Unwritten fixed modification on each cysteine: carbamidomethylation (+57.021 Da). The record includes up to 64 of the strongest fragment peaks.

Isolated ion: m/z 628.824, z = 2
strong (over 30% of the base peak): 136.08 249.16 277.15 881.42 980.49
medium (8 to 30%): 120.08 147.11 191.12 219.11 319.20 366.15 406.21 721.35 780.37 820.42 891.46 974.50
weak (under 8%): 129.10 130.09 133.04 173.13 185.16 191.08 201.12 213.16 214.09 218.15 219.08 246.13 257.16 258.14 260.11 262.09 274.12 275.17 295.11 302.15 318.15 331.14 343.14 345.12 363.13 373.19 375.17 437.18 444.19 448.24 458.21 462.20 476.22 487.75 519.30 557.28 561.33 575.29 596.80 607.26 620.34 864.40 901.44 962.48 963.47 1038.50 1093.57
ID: YIVTCTIMQK (99%)
Modifications: only the fixed ones
Share of listed intensity explained: 65%
Bonds covered: 9 of 9
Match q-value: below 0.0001
Taxon: Trichoplusia ni
Ions assigned:
* 147.11 = y1
* 275.17 = y2
* 406.21 = y3
* 519.30 = y4
* 620.34 = y5
* 780.37 = y6
* 881.42 = y7
* 980.49 = y8
* 1093.57 = y9
* 277.15 = b2
* 129.10 = y1-H2O
* 130.09 = y1-NH3
* 257.16 = y2-H2O
* 258.14 = y2-NH3
* 864.40 = y7-NH3
* 962.48 = y8-H2O
* 963.47 = y8-NH3
* 249.16 = a2
* 173.13 = internal-VT-CO
* 185.16 = internal-IV-CO
* 201.12 = internal-VT
* 213.16 = internal-IV
* 260.11 = internal-MQ
* 262.09 = internal-TC
* 345.12 = internal-TCT-H2O
* 363.13 = internal-TCT
* 373.19 = internal-IMQ
* 375.17 = internal-CTI
* 462.20 = internal-VTCT
* 476.22 = internal-TCTI
* 133.04 = immonium C(cam)
* 136.08 = immonium Y

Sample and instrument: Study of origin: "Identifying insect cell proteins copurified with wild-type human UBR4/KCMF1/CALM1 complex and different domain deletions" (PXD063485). The sample is from Trichoplusia ni. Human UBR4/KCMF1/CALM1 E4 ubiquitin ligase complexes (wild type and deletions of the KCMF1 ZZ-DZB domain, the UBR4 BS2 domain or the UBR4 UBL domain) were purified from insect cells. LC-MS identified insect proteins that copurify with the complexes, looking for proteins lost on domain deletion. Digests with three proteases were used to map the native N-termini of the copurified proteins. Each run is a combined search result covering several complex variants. Proteolysis: trypsin. Measured on Orbitrap Exploris 480 (HCD).